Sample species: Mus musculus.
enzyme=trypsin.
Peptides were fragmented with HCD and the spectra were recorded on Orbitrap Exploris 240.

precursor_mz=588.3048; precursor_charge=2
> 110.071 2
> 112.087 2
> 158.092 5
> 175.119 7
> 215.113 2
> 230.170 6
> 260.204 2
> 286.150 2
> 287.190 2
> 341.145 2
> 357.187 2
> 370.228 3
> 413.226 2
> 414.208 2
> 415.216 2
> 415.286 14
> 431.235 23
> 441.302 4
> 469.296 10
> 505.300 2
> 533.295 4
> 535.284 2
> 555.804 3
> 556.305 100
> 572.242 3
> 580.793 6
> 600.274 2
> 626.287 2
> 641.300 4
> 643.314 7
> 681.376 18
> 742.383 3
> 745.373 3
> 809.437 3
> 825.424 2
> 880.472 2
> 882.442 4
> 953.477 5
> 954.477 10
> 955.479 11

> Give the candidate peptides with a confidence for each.
[TMT6plex]-GM[Oxidation]VPDQAGR, probability 99%

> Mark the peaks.
112.087 immonium R-NH3, 158.092 y1-NH3+, 175.119 y1+, 215.113 y2-NH3+, 230.170 tag ion, 286.150 y3-NH3+, 287.190 b1+, 341.145 int PDQ, 370.228 b2-CH4SO+, 413.226 y4-H2O+, 414.208 y4-NH3+, 431.235 y4+, 469.296 b3-CH4SO+, 505.300 a3+, 533.295 b3+, 556.305 p-CH4SO++, 626.287 y6-NH3+, 643.314 y6+, 681.376 b5-CH4SO+, 742.383 y7+, 745.373 b5+, 809.437 b6-CH4SO+, 825.424 y8-CH4SO+, 880.472 b7-CH4SO+

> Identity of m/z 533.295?
What appears at m/z 533.295 is b3+, namely the first 3 residues (GMV), charge 1+.

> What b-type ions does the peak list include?
b1, b3 and b5.

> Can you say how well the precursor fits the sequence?
Calculated m/z 588.3057 implies an error of -1.4 ppm.